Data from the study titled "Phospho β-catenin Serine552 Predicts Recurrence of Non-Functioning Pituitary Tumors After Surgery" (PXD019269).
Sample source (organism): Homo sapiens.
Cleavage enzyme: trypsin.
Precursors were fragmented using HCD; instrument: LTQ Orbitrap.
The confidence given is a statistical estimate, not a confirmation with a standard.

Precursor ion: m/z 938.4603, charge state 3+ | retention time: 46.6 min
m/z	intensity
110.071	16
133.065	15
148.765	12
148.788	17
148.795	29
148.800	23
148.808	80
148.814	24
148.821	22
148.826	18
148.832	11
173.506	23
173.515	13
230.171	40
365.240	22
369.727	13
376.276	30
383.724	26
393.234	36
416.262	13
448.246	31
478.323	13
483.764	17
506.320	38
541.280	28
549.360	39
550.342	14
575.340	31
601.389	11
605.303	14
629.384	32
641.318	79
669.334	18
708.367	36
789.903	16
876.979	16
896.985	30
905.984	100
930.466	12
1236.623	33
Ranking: {"(tmt)-GTQLHEAN(deam)QQLQFENNAEDLQR": "more likely than not, 80%"}
Explained peaks: imm. H = 110.071, whole tag = 230.171, b5++ = 383.724, y3 = 416.262, b6++ = 448.246, b7++ = 483.764, b8++ = 541.280, a4 = 601.389, b9++ = 605.303, b4 = 629.384, b10++ = 669.334, b12++ = 789.903